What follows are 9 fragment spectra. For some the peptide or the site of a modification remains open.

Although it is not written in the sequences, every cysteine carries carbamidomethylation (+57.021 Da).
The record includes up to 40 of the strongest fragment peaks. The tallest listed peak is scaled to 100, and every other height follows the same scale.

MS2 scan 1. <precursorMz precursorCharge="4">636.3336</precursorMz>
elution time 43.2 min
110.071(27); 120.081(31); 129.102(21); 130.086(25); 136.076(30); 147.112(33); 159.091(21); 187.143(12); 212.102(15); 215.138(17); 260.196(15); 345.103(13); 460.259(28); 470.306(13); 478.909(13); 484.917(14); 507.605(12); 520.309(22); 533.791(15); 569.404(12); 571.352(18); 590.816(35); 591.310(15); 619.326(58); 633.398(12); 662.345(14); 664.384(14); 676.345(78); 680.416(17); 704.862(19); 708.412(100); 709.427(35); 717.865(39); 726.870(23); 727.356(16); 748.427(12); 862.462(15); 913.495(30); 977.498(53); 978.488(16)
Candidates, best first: no peptide assigned

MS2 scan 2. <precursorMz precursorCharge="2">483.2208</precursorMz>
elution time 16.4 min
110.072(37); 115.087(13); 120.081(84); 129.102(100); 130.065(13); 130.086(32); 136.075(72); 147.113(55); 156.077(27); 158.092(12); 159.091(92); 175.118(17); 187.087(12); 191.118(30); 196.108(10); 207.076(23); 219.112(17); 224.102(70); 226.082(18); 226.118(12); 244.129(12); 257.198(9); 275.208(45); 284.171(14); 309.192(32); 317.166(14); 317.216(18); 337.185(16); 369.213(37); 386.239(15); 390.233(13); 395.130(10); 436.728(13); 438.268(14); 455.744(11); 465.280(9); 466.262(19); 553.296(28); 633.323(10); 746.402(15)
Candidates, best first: no peptide assigned

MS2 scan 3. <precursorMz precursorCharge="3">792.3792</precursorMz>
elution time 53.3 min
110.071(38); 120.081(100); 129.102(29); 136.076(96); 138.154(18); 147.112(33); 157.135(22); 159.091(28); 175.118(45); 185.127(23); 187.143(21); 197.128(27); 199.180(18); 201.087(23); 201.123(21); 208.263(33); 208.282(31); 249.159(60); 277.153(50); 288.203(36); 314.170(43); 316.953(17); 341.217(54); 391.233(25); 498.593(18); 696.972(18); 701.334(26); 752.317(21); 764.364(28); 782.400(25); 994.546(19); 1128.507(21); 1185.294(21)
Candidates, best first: no confident match

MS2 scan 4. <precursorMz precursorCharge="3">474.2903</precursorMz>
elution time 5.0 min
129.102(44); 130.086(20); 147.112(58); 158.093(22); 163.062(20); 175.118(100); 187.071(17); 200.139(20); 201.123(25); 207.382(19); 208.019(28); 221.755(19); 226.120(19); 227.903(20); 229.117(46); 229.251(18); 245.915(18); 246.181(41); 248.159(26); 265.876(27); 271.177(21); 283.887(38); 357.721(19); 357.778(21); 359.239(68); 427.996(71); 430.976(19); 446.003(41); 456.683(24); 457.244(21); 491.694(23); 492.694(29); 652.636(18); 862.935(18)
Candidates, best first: unassigned

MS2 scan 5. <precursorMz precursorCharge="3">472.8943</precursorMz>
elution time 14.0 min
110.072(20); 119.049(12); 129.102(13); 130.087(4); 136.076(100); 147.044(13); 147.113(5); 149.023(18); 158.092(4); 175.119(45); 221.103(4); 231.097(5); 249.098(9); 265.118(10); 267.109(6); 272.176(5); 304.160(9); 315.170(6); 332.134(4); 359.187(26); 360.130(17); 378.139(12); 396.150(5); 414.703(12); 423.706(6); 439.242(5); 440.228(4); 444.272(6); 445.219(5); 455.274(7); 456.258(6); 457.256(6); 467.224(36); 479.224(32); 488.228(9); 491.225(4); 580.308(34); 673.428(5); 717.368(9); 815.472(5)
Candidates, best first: no confident match

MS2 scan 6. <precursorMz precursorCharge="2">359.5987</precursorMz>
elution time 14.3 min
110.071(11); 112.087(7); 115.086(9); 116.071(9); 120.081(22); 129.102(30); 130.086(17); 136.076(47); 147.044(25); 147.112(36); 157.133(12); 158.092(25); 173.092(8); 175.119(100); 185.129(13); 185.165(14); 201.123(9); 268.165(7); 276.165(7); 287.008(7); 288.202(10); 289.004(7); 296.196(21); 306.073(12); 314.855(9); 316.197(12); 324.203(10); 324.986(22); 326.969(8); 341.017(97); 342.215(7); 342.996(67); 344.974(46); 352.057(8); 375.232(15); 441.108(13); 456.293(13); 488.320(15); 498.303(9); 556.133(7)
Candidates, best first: unidentified

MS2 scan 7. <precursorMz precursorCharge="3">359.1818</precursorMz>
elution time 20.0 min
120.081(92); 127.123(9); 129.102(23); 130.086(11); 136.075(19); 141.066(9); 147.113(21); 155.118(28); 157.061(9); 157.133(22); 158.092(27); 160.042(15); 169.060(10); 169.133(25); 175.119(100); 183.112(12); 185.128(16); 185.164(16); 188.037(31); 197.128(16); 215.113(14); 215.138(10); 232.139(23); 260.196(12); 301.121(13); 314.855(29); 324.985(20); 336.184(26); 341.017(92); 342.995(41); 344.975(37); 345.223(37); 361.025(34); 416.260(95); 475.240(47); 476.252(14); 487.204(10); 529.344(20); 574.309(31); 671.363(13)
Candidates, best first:
- EGFAPVYHR - 75%
- something else - 25%
Fragment matches:
120.081(92) imm F; 127.123(9) n/a; 129.102(23) n/a; 130.086(11) n/a; 136.075(19) imm Y; 141.066(9) n/a; 147.113(21) n/a; 155.118(28) n/a; 157.061(9) n/a; 157.133(22) n/a; 158.092(27) y1-NH3; 160.042(15) n/a; 169.060(10) b2-H2O; 169.133(25) n/a; 175.119(100) y1; 183.112(12) n/a; 185.128(16) n/a; 185.164(16) n/a; 188.037(31) n/a; 197.128(16) n/a; 215.113(14) n/a; 215.138(10) n/a; 232.139(23) n/a; 260.196(12) n/a; 301.121(13) n/a; 314.855(29) n/a; 324.985(20) n/a; 336.184(26) y5++; 341.017(92) n/a; 342.995(41) n/a; 344.975(37) n/a; 345.223(37) n/a; 361.025(34) n/a; 416.260(95) n/a; 475.240(47) y3; 476.252(14) n/a; 487.204(10) n/a; 529.344(20) n/a; 574.309(31) y4; 671.363(13) y5

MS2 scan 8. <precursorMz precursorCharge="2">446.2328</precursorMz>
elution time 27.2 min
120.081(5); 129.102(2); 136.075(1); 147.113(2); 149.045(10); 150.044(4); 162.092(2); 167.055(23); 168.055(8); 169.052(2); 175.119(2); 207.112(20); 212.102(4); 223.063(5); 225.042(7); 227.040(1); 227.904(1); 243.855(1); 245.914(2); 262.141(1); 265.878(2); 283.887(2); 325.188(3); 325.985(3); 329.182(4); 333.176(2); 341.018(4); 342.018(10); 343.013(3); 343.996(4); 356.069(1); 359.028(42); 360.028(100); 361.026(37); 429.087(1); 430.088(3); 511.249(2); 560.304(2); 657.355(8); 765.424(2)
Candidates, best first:
- SFPNLADK - 75%
- something else - 25%
Fragment matches:
120.081(5) imm F; 129.102(2) y1-H2O; 136.075(1) n/a; 147.113(2) y1; 149.045(10) n/a; 150.044(4) n/a; 162.092(2) n/a; 167.055(23) n/a; 168.055(8) n/a; 169.052(2) n/a; 175.119(2) n/a; 207.112(20) a2; 212.102(4) n/a; 223.063(5) n/a; 225.042(7) n/a; 227.040(1) n/a; 227.904(1) n/a; 243.855(1) n/a; 245.914(2) n/a; 262.141(1) y2; 265.878(2) n/a; 283.887(2) n/a; 325.188(3) n/a; 325.985(3) n/a; 329.182(4) y6++; 333.176(2) y3; 341.018(4) n/a; 342.018(10) n/a; 343.013(3) n/a; 343.996(4) n/a; 356.069(1) n/a; 359.028(42) n/a; 360.028(100) n/a; 361.026(37) n/a; 429.087(1) n/a; 430.088(3) n/a; 511.249(2) n/a; 560.304(2) y5; 657.355(8) y6; 765.424(2) n/a

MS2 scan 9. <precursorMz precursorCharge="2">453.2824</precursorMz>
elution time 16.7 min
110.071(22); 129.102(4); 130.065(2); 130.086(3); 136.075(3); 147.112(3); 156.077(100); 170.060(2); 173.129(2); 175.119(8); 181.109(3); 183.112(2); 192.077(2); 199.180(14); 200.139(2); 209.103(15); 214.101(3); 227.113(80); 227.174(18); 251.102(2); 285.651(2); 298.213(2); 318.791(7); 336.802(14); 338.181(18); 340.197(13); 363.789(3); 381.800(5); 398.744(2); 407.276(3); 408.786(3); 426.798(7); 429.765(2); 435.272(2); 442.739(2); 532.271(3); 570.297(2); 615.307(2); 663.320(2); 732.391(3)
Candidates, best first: unassigned

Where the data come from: The digesting enzyme was trypsin. Acquired on Q Exactive with HCD.